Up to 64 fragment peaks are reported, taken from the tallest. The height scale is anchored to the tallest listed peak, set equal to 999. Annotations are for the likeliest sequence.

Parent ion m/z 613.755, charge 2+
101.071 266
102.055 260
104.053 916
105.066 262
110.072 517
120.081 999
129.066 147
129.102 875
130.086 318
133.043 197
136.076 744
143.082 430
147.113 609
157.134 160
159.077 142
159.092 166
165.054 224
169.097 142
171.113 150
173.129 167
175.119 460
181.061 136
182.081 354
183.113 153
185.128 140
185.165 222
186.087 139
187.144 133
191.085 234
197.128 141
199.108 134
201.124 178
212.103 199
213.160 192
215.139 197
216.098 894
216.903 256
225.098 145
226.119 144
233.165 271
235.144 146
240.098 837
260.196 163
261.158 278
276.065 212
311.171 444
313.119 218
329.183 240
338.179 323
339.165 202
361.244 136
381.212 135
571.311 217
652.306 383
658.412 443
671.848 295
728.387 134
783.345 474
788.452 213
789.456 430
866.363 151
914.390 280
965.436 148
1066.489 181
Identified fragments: y1 +Y 182.081, y2 +M 313.119, b2 +SH 225.098, b3 +L 338.179, b6 +ANE 652.306, b7 +M 783.345, b8 +M 914.390, imm E 102.055, imm M 104.053, imm H 110.072, imm Y 136.076
Candidates, best first: {"SHLANEMMMY": "very likely"}
Theoretical neutral mass: 1225.4930 Da
Matched intensity: 24%
Backbone bonds with an ion: 6 of 9
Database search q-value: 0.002
Source protein: cGMP-dependent 3',5'-cyclic phosphodiesterase (PDE2A, O00408)
Organism: Homo sapiens
Termini: one end was not made by the enzyme

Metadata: Sample from Homo sapiens. enzyme=trypsin. Instrument = Q Exactive HF; fragmentation = HCD.